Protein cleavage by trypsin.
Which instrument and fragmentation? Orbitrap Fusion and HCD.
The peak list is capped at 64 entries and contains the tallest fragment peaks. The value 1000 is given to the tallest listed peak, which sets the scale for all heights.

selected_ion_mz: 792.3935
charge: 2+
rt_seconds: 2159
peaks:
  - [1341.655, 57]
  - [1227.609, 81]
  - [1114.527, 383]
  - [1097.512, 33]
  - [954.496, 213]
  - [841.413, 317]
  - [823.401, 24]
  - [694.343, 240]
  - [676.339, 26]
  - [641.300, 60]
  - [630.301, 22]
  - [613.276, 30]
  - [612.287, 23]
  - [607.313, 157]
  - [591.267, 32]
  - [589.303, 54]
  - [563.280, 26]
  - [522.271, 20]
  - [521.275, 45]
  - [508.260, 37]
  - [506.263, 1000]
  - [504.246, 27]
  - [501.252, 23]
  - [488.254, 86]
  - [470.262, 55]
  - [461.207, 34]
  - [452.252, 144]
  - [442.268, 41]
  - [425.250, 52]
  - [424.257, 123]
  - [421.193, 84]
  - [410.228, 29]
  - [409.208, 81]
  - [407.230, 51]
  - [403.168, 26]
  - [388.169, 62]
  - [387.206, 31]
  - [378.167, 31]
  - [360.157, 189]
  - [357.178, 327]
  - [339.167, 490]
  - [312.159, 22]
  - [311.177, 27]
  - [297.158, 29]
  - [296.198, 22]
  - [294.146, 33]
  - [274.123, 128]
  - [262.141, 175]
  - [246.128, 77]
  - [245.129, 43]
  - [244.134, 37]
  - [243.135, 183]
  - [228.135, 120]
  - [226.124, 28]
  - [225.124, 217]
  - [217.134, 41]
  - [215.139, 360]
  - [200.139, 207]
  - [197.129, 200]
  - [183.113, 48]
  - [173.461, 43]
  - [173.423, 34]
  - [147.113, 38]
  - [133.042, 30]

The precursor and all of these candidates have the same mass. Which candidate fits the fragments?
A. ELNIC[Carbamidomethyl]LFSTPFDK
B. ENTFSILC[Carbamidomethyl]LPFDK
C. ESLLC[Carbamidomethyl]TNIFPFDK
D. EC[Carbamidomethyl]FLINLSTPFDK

A
Series b and y, matched ions: 14 for A, 4 for B, 4 for C and 6 for D.

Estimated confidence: high, 99%
Explained peaks:
- 506.263: y4+
- 339.167: b3-H2O+
- 1114.527: y9+
- 215.139: a2+
- 357.178: b3+
- 841.413: y7+
- 694.343: y6+
- 225.124: b2-H2O+
- 954.496: y8+
- 200.139: internal LN-CO
- 360.157: internal PFD
- 243.135: b2+
- 262.141: y2+
- 607.313: y5+
- 452.252: b4-H2O+
- 274.123: internal IC[Carbamidomethyl]
- 228.135: internal LN
- 488.254: y4-H2O+
- 421.193: internal C[Carbamidomethyl]LF
- 1227.609: y10+
- 409.208: y3+
- 246.128: internal IC[Carbamidomethyl]-CO
- 388.169: internal NIC[Carbamidomethyl]
- 1341.655: y11+
- 470.262: b4+
- 589.303: y5-H2O+
- 245.129: internal PF
- 442.268: a4+
- 217.134: internal PF-CO
- 147.113: y1+
- 461.207: internal TPFD
- 387.206: internal IC[Carbamidomethyl]L
- 133.042: immonium C(cam)
- 676.339: y6-H2O+
- 823.401: y7-H2O+
- 501.252: internal LNIC[Carbamidomethyl]
- 612.287: b5-H2O+